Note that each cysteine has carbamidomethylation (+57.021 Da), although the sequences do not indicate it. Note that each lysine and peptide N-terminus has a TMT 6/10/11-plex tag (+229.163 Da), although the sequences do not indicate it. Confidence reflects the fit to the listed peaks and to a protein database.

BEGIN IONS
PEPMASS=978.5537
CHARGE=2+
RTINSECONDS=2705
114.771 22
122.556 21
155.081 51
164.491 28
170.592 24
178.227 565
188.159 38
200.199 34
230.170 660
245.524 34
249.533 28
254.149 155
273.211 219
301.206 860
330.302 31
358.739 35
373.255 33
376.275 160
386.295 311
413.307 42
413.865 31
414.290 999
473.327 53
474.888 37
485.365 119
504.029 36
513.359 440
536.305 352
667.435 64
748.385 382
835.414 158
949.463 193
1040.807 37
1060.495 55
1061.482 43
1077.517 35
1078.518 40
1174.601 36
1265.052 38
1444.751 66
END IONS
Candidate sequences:
1. AIVPGVIQNSPDCK | near certain
Formula: C80[13C]8H148N20[15N]2O25S; Error: +0.6 ppm; From protein: L-lactate dehydrogenase C chain (Ldhc, P19629); Protein's organism: Rattus norvegicus; Observed mass: 1955.093 Da; Residues the ladder does not order: P4-G5, V6-I7, P11-D12
Ion assignments: 376.275 y1; 536.305 y2; 748.385 y4; 835.414 y5; 949.463 y6; 1077.517 y7; 301.206 b1; 414.290 b2; 513.359 b3; 667.435 b5; 1060.495 y7-17; 273.211 a1; 386.295 a2; 485.365 a3; 155.081 int(PG); 254.149 int(VPG); 230.170 whole tag; 1078.518 y7 13C

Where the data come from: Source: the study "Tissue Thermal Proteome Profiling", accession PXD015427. Taxonomy: Rattus norvegicus. The protein sample was treated with trypsin for digestion. Mass spectrometer Q Exactive, fragmentation HCD.